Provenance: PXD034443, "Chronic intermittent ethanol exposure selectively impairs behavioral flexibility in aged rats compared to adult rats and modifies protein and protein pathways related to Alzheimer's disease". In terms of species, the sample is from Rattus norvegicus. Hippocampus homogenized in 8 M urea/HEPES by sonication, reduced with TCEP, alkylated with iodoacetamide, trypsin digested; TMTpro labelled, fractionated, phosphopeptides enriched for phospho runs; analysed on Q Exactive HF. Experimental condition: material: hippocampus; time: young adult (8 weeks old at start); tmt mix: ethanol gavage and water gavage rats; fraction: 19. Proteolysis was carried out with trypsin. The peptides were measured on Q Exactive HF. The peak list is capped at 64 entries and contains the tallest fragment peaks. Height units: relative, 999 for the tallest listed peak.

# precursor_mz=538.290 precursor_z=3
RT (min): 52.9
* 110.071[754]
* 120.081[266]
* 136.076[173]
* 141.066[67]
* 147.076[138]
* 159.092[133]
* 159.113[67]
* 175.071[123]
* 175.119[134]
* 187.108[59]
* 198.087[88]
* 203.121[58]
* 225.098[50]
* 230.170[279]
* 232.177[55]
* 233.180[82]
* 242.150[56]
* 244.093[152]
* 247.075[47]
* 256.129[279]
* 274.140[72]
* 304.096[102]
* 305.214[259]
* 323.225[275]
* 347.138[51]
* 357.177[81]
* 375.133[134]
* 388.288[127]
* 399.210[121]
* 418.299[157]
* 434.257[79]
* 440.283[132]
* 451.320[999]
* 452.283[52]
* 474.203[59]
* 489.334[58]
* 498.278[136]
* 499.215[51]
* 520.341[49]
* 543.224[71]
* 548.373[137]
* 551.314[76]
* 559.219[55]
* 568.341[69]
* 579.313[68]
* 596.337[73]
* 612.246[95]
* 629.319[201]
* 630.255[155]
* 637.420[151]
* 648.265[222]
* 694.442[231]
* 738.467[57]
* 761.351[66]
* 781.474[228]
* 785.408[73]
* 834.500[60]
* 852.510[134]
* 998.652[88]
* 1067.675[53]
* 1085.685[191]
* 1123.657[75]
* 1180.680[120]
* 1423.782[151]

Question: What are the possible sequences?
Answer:
* SSVMDGAIASGVSK(+304.21): secure, 99%

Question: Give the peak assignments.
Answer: 147.076 is a2, 175.071 is b2, 242.150 is internal GAI, 244.093 is internal DGA, 256.129 is b3-H2O, 274.140 is b3, 304.096 is internal MDG, 305.214 is cleaved tag, 357.177 is internal DGAI, 375.133 is internal MDGA, 451.320 is y1, 520.341 is y2-H2O, 559.219 is b6-H2O, 630.255 is b7-H2O, 637.420 is y3, 648.265 is b7, 694.442 is y4, 761.351 is b8, 781.474 is y5, 834.500 is y6-H2O, 852.510 is y6